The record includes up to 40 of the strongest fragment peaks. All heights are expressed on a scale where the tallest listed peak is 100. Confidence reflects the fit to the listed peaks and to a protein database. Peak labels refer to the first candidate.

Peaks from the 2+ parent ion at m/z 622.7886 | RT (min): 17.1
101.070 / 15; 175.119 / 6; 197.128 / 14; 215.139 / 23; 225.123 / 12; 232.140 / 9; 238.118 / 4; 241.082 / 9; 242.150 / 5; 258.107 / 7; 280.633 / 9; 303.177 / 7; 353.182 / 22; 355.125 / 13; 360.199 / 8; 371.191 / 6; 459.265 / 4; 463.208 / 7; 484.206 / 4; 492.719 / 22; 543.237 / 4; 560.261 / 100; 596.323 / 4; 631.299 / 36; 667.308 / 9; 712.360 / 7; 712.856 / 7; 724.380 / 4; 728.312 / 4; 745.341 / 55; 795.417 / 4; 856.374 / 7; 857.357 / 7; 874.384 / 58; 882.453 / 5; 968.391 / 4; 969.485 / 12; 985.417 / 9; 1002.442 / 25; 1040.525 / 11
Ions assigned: 101.07 is immonium Q, 175.12 is y1, 215.14 is a2, 225.12 is b2-H2O, 232.14 is y2, 242.15 is LQ internal, 258.11 is QE internal, 280.63 is y5++, 303.18 is y3, 353.18 is b3-H2O, 371.19 is b3, 463.21 is y4, 492.72 is y9-H2O++, 543.24 is y5-NH3, 560.26 is y5, 631.30 is y6, 667.31 is b6-H2O, 728.31 is y7-NH3, 745.34 is y7, 856.37 is y8-H2O, 857.36 is y8-NH3, 874.38 is y8, 985.42 is y9-NH3, 1002.44 is y9
ID: ELQENAPC(cam)AGR
Probability correct: 0.99
Formula: C49H81N17O19S
Share of listed intensity explained: 80%
Protein match: Cysteine repeat modular protein B (TGRH88_015880, A0A7J6KC99)
Protein positions: 6270-6280
Observed mass: 1243.563 Da
Order not fixed by the main ion series: E1-L2
Another precursor seems to contribute: VGTNAPSAQASSAQHVGGAR [z=3] - 360.20 is y4, 459.27 is y5, 596.32 is y6, 724.38 is y7, 795.42 is y8, 882.45 is y9, 969.49 is y10, 1040.53 is y11

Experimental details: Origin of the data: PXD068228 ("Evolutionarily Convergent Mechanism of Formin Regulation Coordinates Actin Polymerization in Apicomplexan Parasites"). Source organism: Toxoplasma gondii ME49. The sample: strain: ME49; extract: in-gel tryptic digest. The digestion used trypsin. Data were collected on Orbitrap Eclipse.